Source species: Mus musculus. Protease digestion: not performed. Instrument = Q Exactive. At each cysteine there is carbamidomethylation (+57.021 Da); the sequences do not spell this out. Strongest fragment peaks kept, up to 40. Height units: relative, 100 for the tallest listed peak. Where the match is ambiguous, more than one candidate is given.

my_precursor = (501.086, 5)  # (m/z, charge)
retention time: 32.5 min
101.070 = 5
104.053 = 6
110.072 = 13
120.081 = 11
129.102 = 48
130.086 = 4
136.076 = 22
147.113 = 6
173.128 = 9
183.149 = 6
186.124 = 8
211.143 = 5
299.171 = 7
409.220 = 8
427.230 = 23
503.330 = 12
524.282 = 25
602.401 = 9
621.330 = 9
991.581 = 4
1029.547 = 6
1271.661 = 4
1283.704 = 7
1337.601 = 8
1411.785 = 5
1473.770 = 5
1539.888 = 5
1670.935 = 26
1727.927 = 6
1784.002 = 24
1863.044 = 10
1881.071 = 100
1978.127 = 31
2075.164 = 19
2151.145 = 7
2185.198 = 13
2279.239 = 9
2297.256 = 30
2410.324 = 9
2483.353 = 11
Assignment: (ac)-AGKQPPPLMKKHSQTDLVSRLK - confident, 99%
Elemental formula: C110H189N33O31S
Matched intensity: 67%
Bond coverage: 10 of 21
Protein match: Tumor protein p53-inducible protein 11 (Trp53i11, Q4QQM4)
Protein positions: 2-23
Observed mass: 2500.394 Da
Matched peaks: 1881.071 [y16]; 129.102 [y1-H2O]; 1978.127 [y17]; 1670.935 [y14]; 524.282 [b5]; 427.230 [b4]; 2075.164 [y18]; 110.072 [H immonium]; 503.330 [y4]; 621.330 [b6]; 602.401 [y5]; 186.124 [internal GK]; 409.220 [b4-H2O]; 299.171 [b3]; 1283.704 [y11]; 183.149 [internal PL-CO]; 104.053 [M immonium]; 147.113 [y1]; 1539.888 [y13]; 211.143 [internal PL]; 101.070 [Q immonium]; 130.086 [y1-NH3]